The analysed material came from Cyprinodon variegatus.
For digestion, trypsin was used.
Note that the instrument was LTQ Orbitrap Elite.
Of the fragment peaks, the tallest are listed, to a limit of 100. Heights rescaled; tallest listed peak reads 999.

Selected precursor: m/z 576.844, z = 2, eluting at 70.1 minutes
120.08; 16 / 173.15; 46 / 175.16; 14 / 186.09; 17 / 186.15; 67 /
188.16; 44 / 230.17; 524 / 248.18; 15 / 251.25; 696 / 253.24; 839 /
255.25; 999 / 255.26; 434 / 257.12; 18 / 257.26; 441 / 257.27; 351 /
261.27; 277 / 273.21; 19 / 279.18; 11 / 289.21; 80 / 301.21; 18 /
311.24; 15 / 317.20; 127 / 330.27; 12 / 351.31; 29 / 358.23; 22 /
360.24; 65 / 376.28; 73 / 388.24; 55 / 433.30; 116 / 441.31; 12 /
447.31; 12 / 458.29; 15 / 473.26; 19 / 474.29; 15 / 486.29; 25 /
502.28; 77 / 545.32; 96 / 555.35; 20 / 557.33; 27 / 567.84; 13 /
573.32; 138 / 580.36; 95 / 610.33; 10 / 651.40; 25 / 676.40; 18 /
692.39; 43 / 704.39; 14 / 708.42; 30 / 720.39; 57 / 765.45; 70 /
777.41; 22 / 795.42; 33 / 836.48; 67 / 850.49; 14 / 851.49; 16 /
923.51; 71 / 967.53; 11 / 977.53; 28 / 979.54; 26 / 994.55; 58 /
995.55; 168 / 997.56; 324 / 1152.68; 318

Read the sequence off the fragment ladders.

From precursor m/z 576.844 and charge 2+, the neutral mass comes to 1151.673 Da.

y series read C-terminus first; origin at water plus a proton (19.018):
y1 376.28: +357.26 = K(+229.16)
y2 433.30: +57.02 = G
y3 580.36: +147.06 = F
y4 651.40: +71.04 = A
y5 708.42: +57.02 = G
y6 765.45: +57.03 = G
y7 836.48: +71.03 = A
MH+ exceeds the last y ion by 316.20, corresponding to S with the terminal +229.16

b fragments, read from the N-terminus, starting with one proton (1.007):
b1 317.20: +316.19 = S with the terminal +229.16
b2 388.24: +71.04 = A
b(n) 502.28: +114.04 = perhaps N, or G + G
b(n) 573.32: +71.04 = A
b(n) 720.39: +147.07 = F
b(n) 777.41: +57.02 = G
Step from the last b ion to MH+ less water: 357.26 = K(+229.16)

The peptide that matches is (+229.16)-SAGGAFGK(+229.16), with a calculated mass of 1151.670 Da.

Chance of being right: 0.99
Annotation: 120.08 imm(F) | 230.17 intact tag | 289.21 a(1) | 317.20 b(1) | 360.24 a(2) | 376.28 y(1) | 388.24 b(2) | 433.30 y(2) | 474.29 a(4) | 502.28 b(4) | 545.32 a(5) | 567.84 p-H2O^2 | 573.32 b(5) | 580.36 y(3) | 651.40 y(4) | 692.39 a(6) | 708.42 y(5) | 720.39 b(6) | 765.45 y(6) | 777.41 b(7) | 836.48 y(7) | 1152.68 p